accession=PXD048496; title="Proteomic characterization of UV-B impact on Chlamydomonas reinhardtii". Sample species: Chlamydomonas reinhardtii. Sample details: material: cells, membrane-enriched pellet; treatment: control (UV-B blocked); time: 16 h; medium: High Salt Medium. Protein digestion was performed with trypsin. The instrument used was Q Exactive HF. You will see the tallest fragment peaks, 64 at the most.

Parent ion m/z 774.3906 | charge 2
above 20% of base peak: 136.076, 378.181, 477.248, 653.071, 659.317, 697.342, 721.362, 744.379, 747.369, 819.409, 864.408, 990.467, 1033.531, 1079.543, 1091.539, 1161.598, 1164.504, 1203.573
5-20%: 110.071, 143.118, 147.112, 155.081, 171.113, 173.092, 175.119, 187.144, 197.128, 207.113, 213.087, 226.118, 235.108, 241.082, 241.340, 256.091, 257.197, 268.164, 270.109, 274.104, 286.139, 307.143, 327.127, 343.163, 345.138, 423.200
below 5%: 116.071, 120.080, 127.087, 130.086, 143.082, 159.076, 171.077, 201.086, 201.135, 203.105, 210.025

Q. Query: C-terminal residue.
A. Lysine [K].

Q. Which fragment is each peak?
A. y11 = 1161.598, y9 = 1033.531, y4 = 477.248, y7 = 819.409, y3 = 378.181, y2 = 307.143, b3 = 286.139, int. LDN = 343.163, b2 = 171.113, int. GDTA = 345.138, a2 = 143.118, int. GDT = 274.104, y1 = 147.112, int. GDT-H2O = 256.091, y1-NH3 = 130.086

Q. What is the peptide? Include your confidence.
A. IGDTAGTLDNIVAC[Carbamidomethyl]K
P(correct): 99%

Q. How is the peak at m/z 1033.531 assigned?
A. m/z 1033.531: y9, the last 9 residues (TLDNIVACK), charge 1+.

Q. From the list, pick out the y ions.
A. y1, y2, y3, y4, y7, y9 and y11.